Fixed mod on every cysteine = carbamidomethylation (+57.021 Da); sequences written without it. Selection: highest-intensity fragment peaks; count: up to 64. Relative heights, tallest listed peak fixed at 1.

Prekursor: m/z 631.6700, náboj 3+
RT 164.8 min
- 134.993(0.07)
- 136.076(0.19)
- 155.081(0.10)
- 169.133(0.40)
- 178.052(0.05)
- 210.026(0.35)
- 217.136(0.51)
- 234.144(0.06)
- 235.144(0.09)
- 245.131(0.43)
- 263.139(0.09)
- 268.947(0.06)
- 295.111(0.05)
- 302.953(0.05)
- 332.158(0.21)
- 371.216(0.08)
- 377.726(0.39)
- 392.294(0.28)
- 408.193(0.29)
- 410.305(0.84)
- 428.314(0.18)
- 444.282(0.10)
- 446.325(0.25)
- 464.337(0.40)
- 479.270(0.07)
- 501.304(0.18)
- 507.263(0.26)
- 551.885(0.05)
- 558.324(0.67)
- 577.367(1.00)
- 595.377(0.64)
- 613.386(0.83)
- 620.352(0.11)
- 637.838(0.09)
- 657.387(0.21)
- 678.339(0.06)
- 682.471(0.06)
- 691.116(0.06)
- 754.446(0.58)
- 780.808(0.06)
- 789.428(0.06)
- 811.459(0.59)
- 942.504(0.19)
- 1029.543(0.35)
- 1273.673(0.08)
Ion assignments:
234.144,y2
444.282,y4
501.304,y5
558.324,y6
657.387,y7
754.446,y8
377.726,y8^2+
811.459,y9
942.504,y10
1029.543,y11
1273.673,y13
245.131,b2
408.193,b3
507.263,b4
620.352,b5
217.136,a2
479.270,a4
155.081,int GP
235.144,int YV-CO
263.139,int YV
295.111,int MY
332.158,int PFS
136.076,immonium Y
Proposed peptides:
* IMYVIPFSMGPVGGPLSK, 99%
Modifications: none
Species: Caenorhabditis elegans
Stretches of unproven order: I1-M2, P6-F7, P15-L16, S17-K18

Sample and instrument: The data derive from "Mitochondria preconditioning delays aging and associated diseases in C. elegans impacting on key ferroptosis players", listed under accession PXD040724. Material from Caenorhabditis elegans was analysed. The sample: material: whole worms; extract: tryptic digest of worm lysate. The digest was prepared with trypsin. Acquisition instrument: Q Exactive.